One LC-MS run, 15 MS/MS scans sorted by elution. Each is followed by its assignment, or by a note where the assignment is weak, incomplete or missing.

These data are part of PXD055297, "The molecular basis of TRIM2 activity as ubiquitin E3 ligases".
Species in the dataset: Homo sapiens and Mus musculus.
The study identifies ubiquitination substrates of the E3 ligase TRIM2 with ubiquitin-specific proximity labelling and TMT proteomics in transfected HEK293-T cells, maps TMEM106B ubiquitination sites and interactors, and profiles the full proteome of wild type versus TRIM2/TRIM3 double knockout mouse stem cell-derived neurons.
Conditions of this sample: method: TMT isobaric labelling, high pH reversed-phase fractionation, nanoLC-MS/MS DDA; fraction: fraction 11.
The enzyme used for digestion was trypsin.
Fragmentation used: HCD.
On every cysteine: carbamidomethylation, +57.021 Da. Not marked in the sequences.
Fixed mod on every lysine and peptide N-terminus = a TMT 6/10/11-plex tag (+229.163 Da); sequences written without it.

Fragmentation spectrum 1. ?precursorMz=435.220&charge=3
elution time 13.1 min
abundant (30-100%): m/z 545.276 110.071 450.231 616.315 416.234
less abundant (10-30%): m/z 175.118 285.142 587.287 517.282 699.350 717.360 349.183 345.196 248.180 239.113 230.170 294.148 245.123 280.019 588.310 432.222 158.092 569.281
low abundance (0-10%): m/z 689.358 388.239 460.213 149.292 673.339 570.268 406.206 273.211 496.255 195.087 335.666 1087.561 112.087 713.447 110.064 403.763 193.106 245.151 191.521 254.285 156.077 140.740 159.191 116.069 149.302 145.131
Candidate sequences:
1. DAEATHTSSR - confident
Modifications: only the fixed ones
Share of listed intensity explained: 79%
Backbone bonds with an ion: 8 of 9
Protein match: Paralemmin-3 (Palm3, A2TJV2)
Neutral mass: 1302.638 Da
Annotated peaks:
mz,ion
175.118,y1+
349.183,y3+
450.231,y4+
587.287,y5+
294.148,y5++
345.196,b1+
416.234,b2+
545.276,b3+
616.315,b4+
717.360,b5+
158.092,y1-NH3+
245.123,y2-NH3+
432.222,y4-H2O+
569.281,y5-H2O+
570.268,y5-NH3+
285.142,y5-H2O++
335.666,y6-H2O++
699.350,b5-H2O+
388.239,a2+
517.282,a3+
239.113,internal-TH
110.071,immonium H
112.087,immonium R-NH3
230.170,whole tag

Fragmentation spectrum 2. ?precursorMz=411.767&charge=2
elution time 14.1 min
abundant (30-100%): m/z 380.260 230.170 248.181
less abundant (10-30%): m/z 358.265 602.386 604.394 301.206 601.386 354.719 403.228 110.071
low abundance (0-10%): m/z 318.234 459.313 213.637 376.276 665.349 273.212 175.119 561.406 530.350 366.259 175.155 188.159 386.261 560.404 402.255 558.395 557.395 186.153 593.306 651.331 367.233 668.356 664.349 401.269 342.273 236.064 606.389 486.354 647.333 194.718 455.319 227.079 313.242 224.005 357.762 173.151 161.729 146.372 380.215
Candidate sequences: unknown
Neutral mass: 821.519 Da

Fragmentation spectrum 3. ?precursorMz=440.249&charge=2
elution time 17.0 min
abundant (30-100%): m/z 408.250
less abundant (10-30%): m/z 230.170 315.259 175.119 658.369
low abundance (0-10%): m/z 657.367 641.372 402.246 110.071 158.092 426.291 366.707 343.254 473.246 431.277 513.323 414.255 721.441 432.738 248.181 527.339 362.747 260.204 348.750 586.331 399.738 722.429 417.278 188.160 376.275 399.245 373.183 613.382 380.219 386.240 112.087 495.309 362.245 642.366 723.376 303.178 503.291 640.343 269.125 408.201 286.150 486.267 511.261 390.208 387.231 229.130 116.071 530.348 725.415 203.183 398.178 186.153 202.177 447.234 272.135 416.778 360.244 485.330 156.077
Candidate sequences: no confident match
Neutral mass: 878.483 Da

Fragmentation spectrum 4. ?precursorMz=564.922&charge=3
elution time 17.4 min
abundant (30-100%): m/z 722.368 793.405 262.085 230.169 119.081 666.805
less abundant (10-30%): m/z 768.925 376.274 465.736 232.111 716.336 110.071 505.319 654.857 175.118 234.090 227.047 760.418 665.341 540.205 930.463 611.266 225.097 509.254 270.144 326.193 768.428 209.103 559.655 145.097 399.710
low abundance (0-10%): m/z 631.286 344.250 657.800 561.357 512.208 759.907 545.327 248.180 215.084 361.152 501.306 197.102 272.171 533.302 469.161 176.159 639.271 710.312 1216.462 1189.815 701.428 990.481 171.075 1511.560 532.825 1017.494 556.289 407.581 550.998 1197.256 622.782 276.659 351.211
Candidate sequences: not identified
Neutral mass: 1691.744 Da

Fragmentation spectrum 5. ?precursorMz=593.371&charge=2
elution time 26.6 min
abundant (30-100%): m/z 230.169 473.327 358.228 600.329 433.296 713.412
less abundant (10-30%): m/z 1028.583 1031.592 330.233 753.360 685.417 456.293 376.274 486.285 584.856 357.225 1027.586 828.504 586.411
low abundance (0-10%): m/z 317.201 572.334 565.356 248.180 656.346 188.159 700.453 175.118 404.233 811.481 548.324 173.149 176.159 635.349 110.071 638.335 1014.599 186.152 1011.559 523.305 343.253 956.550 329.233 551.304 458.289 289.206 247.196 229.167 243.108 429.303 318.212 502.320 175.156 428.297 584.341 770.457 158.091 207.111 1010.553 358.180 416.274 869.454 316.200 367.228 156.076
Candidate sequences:
1. AGQGGLPK - tentative
Neutral mass: 1184.727 Da
Annotated peaks:
mz,ion
376.274,y1+
473.327,y2+
586.411,y3+
700.453,y5+
828.504,y6+
358.228,b2+
486.285,b3+
600.329,b5+
713.412,b6+
811.481,y6-NH3+
330.233,a2+
458.289,a3+
572.334,a5+
685.417,a6+
584.856,parent-NH3++
243.108,internal-GQG
230.169,whole tag

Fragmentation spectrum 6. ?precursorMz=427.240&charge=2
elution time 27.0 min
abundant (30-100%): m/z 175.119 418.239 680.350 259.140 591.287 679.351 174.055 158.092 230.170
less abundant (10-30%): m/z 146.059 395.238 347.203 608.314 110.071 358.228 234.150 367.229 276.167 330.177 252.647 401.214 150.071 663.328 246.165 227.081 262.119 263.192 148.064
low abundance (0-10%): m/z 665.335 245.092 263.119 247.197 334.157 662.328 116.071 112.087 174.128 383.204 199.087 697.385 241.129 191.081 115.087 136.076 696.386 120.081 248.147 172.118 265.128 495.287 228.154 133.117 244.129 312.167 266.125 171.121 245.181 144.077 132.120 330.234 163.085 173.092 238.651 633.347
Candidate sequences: not identified
Neutral mass: 852.465 Da

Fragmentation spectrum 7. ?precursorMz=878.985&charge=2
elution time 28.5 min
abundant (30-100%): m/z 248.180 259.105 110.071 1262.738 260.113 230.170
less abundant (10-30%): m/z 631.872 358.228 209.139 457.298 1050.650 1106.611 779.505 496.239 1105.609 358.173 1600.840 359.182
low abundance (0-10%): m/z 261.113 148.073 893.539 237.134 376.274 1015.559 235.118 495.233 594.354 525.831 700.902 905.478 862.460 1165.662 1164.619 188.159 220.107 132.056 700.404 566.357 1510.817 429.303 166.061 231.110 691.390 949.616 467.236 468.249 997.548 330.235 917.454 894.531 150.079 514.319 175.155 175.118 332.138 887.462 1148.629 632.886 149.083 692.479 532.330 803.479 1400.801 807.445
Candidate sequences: none found
Neutral mass: 1755.955 Da

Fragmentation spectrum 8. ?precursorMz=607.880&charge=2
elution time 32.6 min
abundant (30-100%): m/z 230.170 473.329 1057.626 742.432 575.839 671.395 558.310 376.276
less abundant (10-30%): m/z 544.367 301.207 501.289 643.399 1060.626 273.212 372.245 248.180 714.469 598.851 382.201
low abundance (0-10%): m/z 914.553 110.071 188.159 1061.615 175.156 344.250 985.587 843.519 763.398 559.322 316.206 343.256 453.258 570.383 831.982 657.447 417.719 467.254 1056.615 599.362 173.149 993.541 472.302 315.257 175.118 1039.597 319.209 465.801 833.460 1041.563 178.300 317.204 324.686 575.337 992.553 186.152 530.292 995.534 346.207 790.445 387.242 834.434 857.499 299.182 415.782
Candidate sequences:
1. AAEQLPK - tentative
Neutral mass: 1213.745 Da
Annotated peaks:
mz,ion
376.276,y1+
473.329,y2+
714.469,y4+
843.519,y5+
914.553,y6+
301.207,b1+
372.245,b2+
501.289,b3+
742.432,b5+
273.212,a1+
344.250,a2+
599.362,parent-NH3++
230.170,whole tag

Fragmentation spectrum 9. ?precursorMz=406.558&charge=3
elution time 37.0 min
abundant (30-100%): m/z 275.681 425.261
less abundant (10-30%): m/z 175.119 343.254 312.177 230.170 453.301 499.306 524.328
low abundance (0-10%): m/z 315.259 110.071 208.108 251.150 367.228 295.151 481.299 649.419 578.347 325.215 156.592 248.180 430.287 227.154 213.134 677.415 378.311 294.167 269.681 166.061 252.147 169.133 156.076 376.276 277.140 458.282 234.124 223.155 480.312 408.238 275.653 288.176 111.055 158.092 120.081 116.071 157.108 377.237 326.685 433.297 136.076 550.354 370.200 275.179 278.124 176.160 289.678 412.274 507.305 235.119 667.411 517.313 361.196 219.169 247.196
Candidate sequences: no confident match
Neutral mass: 1216.652 Da

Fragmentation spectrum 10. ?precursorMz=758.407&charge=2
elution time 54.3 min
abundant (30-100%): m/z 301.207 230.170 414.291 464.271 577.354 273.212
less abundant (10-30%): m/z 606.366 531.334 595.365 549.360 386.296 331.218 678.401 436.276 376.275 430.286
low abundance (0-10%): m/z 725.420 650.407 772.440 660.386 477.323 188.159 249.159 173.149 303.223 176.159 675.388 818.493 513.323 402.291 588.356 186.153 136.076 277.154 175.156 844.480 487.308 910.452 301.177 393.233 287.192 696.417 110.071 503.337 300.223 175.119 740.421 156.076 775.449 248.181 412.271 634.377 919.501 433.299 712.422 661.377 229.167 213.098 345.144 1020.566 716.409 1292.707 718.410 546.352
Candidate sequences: none found
Neutral mass: 1514.799 Da

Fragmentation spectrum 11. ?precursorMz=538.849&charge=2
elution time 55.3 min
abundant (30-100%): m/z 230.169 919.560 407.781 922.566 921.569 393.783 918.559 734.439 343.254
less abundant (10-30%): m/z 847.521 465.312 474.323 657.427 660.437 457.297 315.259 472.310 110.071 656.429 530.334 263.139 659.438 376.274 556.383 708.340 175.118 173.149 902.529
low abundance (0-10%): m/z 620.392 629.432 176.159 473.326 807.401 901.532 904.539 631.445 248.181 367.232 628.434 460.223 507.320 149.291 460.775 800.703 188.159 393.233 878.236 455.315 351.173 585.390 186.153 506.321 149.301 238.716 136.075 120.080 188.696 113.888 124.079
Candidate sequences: unidentified
Neutral mass: 1075.683 Da

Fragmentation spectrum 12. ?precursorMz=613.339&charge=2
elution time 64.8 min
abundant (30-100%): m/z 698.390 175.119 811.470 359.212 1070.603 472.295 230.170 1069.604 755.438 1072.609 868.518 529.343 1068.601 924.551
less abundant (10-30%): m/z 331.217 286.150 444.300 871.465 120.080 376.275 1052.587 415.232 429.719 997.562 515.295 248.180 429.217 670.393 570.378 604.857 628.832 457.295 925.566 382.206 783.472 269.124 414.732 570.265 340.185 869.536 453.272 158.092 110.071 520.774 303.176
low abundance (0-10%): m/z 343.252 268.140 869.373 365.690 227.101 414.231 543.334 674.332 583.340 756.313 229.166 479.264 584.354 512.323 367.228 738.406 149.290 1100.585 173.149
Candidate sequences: unknown
Neutral mass: 1224.663 Da

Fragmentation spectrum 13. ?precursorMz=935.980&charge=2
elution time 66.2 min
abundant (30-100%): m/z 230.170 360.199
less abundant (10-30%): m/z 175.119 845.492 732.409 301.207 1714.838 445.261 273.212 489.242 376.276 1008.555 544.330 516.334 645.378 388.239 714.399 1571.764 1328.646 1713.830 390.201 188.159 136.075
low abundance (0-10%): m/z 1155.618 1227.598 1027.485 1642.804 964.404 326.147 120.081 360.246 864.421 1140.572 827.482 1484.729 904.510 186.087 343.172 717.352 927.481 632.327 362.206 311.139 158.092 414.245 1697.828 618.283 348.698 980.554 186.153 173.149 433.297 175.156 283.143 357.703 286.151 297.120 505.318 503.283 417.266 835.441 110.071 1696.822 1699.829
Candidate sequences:
1. CLECGDAFALEK - leaning
Neutral mass: 1869.945 Da
Annotated peaks:
mz,ion
376.276,y1+
505.318,y2+
390.201,b1+
503.283,b2+
632.327,b3+
964.404,b6+
362.206,a1+
120.081,immonium F
230.170,whole tag
Probable second peptide in the scan: ASGVTSLYFVEEGQR/2 at m/z 936.49, with y1+ 175.119, y3+ 360.199, b2+ 388.239, b3+ 445.261, y4+ 489.242, b4+ 544.330, y5+ 618.283, b5+ 645.378, y6+ 717.352, b6+ 732.409, b7+ 845.492, y7+ 864.421, b8+ 1008.555, y8+ 1027.485, y9+ 1140.572, b9+ 1155.618, y10+ 1227.598, y11+ 1328.646, y13+ 1484.729, y14+ 1571.764

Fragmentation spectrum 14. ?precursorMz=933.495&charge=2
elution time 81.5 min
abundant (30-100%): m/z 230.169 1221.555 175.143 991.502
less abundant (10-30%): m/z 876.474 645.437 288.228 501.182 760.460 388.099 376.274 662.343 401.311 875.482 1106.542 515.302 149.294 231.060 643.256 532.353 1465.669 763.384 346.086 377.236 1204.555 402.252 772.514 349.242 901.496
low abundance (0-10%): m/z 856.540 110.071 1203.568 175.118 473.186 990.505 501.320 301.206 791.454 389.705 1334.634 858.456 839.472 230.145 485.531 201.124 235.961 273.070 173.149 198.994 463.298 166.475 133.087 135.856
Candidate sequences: no reliable match
Neutral mass: 1864.975 Da

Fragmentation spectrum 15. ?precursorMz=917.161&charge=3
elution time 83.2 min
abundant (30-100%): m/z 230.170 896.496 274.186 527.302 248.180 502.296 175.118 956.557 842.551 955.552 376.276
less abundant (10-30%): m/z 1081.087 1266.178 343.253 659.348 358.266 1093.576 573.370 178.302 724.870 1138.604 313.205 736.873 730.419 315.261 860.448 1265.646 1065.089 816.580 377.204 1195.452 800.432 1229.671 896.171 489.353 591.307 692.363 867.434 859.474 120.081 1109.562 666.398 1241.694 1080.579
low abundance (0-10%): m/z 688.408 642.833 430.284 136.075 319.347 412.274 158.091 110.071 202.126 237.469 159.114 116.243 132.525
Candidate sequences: no reliable match
Neutral mass: 2748.461 Da